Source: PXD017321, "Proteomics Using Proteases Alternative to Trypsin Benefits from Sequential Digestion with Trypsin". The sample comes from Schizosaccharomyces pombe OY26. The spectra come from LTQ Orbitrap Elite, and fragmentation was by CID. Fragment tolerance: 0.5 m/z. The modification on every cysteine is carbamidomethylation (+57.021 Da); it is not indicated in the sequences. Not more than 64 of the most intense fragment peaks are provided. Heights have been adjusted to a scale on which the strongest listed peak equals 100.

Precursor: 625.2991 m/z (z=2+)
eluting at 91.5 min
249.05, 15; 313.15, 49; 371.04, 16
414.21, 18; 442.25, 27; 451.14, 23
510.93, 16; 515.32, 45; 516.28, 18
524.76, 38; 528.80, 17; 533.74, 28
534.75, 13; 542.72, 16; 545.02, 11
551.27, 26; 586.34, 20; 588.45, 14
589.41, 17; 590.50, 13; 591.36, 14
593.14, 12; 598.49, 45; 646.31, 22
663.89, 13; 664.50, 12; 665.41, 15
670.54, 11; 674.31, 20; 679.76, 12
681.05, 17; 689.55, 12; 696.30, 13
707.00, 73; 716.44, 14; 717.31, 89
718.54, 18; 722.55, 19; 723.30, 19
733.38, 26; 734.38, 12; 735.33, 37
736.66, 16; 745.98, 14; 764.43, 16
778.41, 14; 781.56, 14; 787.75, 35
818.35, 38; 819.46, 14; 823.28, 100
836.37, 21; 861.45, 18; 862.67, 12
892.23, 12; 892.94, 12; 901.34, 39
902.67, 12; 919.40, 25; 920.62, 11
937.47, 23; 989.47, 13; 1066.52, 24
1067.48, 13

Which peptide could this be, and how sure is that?
EMQKFATTFF
Conf.: very strong

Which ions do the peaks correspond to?
313.15 [y2], 414.21 [y3], 515.32 [y4], 516.28 [y4 13C], 586.34 [y5], 646.31 [b5-H2O], 717.31 [b6-H2O], 733.38 [y6], 734.38 [y6 13C], 735.33 [b6], 818.35 [b7-H2O], 819.46 [b7-H2O 13C], 836.37 [b7], 861.45 [y7], 919.40 [b8-H2O], 937.47 [b8], 989.47 [y8], 1066.52 [b9-H2O]

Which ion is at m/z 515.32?
The peak at m/z 515.32 is the ion y4, which here means the last 4 residues (TTFF), charge 1+.

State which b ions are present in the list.
b6, b7 and b8.